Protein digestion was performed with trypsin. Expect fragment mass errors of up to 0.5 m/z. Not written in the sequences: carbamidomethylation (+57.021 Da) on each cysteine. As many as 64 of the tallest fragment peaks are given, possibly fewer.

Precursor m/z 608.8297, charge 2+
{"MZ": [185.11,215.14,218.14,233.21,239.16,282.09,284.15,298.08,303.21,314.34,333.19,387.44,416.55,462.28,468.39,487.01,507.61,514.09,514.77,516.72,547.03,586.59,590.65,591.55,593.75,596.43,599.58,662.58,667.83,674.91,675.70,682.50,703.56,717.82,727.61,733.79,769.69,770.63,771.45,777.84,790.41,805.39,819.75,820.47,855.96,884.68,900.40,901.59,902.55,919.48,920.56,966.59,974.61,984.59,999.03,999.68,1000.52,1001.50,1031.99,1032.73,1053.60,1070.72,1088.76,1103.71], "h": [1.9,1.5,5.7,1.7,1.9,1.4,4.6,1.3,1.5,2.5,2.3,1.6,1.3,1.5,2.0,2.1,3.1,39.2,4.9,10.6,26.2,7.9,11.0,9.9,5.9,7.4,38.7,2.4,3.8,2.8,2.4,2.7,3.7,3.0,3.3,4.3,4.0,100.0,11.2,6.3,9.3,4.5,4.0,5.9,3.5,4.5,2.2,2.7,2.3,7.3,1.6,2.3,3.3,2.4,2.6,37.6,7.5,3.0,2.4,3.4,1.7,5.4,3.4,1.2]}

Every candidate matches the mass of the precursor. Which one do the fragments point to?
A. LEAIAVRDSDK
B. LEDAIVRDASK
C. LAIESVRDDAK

Candidate C. Match counts for b and y ions: 5 for A, 4 for B and 15 for C.

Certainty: 99%
Matched peaks: 218.14 [y2], 333.19 [y3], 703.56 [y6], 790.41 [y7], 919.48 [y8], 1032.73 [y9], 516.72 [y9²⁺], 514.09 [b5], 769.69 [b7], 884.68 [b8], 999.68 [b9], 1070.72 [b10], 586.59 [y5-H2O], 901.59 [y8-H2O], 599.58 [p-H2O²⁺], 920.56 [y8 13C], 1000.52 [b9 13C]